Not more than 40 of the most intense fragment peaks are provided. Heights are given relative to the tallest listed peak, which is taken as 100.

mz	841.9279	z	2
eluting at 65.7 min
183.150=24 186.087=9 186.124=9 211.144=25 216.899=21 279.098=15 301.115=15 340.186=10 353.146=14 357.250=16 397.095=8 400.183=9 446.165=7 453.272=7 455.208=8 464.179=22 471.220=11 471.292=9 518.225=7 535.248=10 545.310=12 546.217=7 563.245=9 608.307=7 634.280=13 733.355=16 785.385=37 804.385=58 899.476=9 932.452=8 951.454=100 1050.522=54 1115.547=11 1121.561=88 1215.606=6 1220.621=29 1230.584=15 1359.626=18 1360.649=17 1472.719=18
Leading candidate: IPIEDSEAEEVNPLK
Conf.: confident
Mods: none
Molecular formula: C73H119N17O28
Precursor error: +0.1 ppm
Explained intensity: 25%
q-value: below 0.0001
Protein: Elongator complex protein 1 (ELP1, E1BBQ3)
Location: 488-502
Protein's organism: Bos taurus
Fragment annotation:
183.150=24[a(2)] 186.087=9[unknown] 186.124=9[unknown] 211.144=25[b(2)] 216.899=21[unknown] 279.098=15[unknown] 301.115=15[unknown] 340.186=10[int PIE] 353.146=14[unknown] 357.250=16[y(3)] 397.095=8[unknown] 400.183=9[unknown] 446.165=7[unknown] 453.272=7[b(4)] 455.208=8[unknown] 464.179=22[unknown] 471.220=11[unknown] 471.292=9[y(4)] 518.225=7[unknown] 535.248=10[unknown] 545.310=12[unknown] 546.217=7[unknown] 563.245=9[unknown] 608.307=7[unknown] 634.280=13[unknown] 733.355=16[unknown] 785.385=37[y(14)^2] 804.385=58[unknown] 899.476=9[y(8)] 932.452=8[unknown] 951.454=100[unknown] 1050.522=54[unknown] 1115.547=11[y(10)] 1121.561=88[unknown] 1215.606=6[unknown] 1220.621=29[unknown] 1230.584=15[y(11)] 1359.626=18[y(12)] 1360.649=17[unknown] 1472.719=18[y(13)]
Likely interfering peptide: YDGQVAVFGSDLQER (2+, m/z 842.40): b(2) 279.10, b(4) 464.18, b(5) 563.25, b(6) 634.28, b(7) 733.36, y(7) 804.39, y(8) 951.45, y(9) 1050.52, y(10) 1121.56, y(11) 1220.62

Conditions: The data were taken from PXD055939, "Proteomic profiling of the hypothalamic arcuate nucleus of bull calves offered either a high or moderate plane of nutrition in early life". The material is from Bos taurus. The study asks how a high versus moderate plane of nutrition from 2 to 12 weeks of age affects the proteome of the hypothalamic arcuate nucleus in dairy bull calves, in the context of earlier reproductive development. Arcuate nucleus tissue was collected at 12 weeks of age from calves in both diet groups and analysed by label-free proteomics, alongside miRNA and mRNA sequencing. Experimental condition: material: hypothalamic arcuate nucleus. Digestion of the proteins employed trypsin. Fragment spectra were generated by HCD and measured on Q Exactive HF.